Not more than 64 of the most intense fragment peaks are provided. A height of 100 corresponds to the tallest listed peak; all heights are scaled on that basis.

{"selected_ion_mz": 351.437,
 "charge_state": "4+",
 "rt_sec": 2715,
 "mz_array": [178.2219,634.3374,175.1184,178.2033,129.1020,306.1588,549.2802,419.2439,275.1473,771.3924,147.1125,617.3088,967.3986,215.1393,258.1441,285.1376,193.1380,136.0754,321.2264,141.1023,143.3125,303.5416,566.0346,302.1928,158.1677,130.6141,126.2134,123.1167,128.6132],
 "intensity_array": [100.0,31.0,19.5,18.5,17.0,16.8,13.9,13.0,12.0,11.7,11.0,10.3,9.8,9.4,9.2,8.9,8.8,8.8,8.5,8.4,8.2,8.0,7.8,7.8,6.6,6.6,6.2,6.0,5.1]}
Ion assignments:
  175.1184 y1
  306.1588 y2
  419.2439 y3
  634.3374 y5
  771.3924 y6
  617.3088 y5-NH3
  215.1393 a2
Candidates, best first:
1) IEK(+114.04)FHSQLMR	very strong
Modified residues: a diglycine remnant of ubiquitin on K3
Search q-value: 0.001

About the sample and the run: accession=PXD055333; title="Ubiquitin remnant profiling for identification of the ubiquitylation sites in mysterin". The sample under study is from Homo sapiens. Recorded for this sample: strain: HEK293T; material: cells; extract: K-ε-GG ubiquitin remnant peptide enrichment. Proteins were proteolysed with trypsin. How were the spectra acquired? On Orbitrap Fusion Lumos, using HCD.